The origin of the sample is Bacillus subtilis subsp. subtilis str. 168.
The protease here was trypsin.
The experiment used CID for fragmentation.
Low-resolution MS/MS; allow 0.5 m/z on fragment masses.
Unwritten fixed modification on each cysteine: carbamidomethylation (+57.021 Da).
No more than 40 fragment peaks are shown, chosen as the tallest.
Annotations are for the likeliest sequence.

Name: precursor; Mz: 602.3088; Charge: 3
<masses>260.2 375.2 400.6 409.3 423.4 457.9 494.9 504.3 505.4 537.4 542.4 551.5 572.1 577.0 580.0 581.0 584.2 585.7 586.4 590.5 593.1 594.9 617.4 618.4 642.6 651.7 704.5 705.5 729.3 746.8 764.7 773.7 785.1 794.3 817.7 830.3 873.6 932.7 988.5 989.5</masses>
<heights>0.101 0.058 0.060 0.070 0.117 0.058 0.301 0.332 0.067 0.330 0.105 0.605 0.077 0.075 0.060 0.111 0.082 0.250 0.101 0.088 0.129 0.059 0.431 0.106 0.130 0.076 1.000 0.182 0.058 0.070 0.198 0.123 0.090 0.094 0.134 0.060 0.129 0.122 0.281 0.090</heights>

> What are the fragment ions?
704.5 = y(6) | 551.5 = b(10)++ | 617.4 = y(5) | 504.3 = y(4) | 494.9 = b(9)++ | 988.5 = b(9) | 764.7 = b(14)-H2O++ | 705.5 = y(6) iso1 | 817.7 = y(7) | 642.6 = b(12)-H2O++ | 873.6 = b(8) | 773.7 = b(14)++ | 932.7 = y(8) | 618.4 = y(5) iso1 | 542.4 = b(10)-H2O++ | 260.2 = y(2) | 794.3 = y(14)++ | 989.5 = b(9) iso1 | 785.1 = y(14)-H2O++ | 651.7 = b(12)++ | 409.3 = y(7)++ | 505.4 = y(4) iso1 | 830.3 = b(15)++ | 594.9 = b(11)++ | 457.9 = y(8)-H2O++ | 375.2 = y(3)

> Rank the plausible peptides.
SMLHLSGFDLSIEDLK (very high)